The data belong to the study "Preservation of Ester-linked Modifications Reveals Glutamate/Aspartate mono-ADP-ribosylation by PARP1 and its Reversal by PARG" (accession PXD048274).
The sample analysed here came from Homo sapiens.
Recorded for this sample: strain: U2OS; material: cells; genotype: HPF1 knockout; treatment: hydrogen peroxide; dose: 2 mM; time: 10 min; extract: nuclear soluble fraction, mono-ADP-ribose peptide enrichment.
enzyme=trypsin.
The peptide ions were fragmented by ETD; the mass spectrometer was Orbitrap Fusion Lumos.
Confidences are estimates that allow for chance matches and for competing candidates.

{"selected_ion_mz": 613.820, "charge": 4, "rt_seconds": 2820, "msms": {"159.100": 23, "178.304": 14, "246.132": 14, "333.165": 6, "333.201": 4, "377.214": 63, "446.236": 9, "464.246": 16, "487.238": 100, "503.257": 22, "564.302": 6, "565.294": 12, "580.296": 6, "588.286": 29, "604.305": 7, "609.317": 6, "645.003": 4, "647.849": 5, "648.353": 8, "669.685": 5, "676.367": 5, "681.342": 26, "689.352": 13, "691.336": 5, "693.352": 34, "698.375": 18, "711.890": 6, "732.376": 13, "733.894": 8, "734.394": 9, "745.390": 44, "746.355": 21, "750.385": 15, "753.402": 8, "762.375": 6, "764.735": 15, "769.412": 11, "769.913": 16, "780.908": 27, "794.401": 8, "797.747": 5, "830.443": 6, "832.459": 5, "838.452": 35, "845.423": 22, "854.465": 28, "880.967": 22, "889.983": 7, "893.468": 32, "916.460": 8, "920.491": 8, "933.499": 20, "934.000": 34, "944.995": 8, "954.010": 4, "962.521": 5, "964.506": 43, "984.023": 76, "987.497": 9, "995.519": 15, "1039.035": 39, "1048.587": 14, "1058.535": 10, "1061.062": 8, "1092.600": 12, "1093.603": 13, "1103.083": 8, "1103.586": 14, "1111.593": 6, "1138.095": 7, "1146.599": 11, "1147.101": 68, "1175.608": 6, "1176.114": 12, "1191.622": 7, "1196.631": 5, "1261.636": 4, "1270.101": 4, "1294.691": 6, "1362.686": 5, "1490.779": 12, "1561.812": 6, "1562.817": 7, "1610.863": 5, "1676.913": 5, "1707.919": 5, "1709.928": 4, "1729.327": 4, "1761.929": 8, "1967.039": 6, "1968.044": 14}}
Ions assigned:
- y4, 446.236
- y5, 503.257
- y6, 604.305
- y7, 691.336
- y8, 762.375
- y13, 1175.608
- z1, 159.100
- z2, 246.132
- z3, 333.165
- z5, 487.238
- z6, 588.286
- z8, 746.355
- z9, 845.423
- z10, 916.460
- z11, 987.497
- z12, 1058.535
- z13++, 580.296
- z15++, 681.342
- z16++, 745.390
- z17++, 780.908
- z18++, 830.443
- z19++, 880.967
- z20++, 944.995
- z21++, 995.519
- z22++, 1039.035
- z23++, 1103.083
- z24++, 1146.599
- z24+++, 764.735
- c4, 377.214
- c5, 464.246
- c6, 565.294
- c7, 693.352
- c8, 794.401
- c9, 893.468
- c10, 964.506
- c11, 1092.600
- c13, 1294.691
- c13++, 647.849
- c14++, 698.375
- c15++, 733.894
- c16++, 769.412
- c18, 1707.919
- c18++, 854.465
- c19++, 889.983
- c20++, 933.499
- c21, 1967.039
- c21++, 984.023
- c23++, 1061.062
- z14+H, 1261.636
- z15+H, 1362.686
- z16+H, 1490.779
- z17+H, 1561.812
- z19+H, 1761.929
- c15++ 13C, 734.394
- c16++ 13C, 769.913
- c20++ 13C, 934.000
- c11 13C, 1093.603
- z23++ 13C, 1103.586
- z17+H 13C, 1562.817
Peptide matches:
* SGSKSTQTVAKTTTAAAVASTGPSSR	0.99
Modifications: none; Elemental formula: C99H174N32O40; Monoisotopic mass: 2451.2565 Da; Matched intensity: 77%; From protein: Microtubule-associated protein 4 (MAP4, P27816); Organism: Homo sapiens; Neutral mass: 2451.251 Da; Order not shown by the fragments: S1-G2, G22-P23